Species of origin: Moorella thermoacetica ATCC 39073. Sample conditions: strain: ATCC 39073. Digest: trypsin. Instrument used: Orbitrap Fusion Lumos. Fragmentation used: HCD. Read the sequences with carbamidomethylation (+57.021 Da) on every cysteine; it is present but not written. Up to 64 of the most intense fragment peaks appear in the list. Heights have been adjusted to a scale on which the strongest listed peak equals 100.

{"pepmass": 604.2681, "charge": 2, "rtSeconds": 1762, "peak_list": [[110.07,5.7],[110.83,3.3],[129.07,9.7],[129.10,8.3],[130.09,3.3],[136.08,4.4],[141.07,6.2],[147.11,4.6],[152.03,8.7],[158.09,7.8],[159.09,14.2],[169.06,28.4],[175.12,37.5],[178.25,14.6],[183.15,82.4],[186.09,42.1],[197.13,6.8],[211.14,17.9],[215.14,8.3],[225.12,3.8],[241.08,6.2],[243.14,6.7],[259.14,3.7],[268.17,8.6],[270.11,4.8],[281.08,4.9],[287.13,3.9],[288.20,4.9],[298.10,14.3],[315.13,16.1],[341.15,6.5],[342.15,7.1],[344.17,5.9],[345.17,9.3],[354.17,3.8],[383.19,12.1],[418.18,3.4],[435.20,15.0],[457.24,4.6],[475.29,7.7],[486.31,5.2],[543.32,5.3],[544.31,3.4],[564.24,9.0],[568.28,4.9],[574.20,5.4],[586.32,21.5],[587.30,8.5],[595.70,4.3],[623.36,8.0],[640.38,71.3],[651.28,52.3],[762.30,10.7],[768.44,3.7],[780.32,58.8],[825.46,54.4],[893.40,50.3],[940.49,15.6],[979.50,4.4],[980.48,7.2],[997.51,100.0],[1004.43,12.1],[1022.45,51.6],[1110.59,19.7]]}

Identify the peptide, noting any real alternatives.
GQELESEMER
Certainty: 0.99

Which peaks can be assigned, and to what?
158.09 a2, 169.06 b2-NH3, 175.12 y1, 186.09 b2, 287.13 a3, 298.10 b3-NH3, 315.13 b3, 418.18 y3-NH3, 435.20 y3, 564.24 y4, 651.28 y5, 762.30 y6-H2O, 780.32 y6, 893.40 y7, 1004.43 y8-H2O, 1022.45 y8

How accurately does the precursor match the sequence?
Theoretical m/z 604.2666; mass error +2.5 ppm.

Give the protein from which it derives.
Cysteine desulfurase IscS (iscS, Q2RHY5), residues 255 to 264; the same sequence is also encoded elsewhere (other genes: 2).

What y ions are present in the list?
y1, y3, y4, y5, y6, y7 and y8.

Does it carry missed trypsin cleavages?
No site was missed.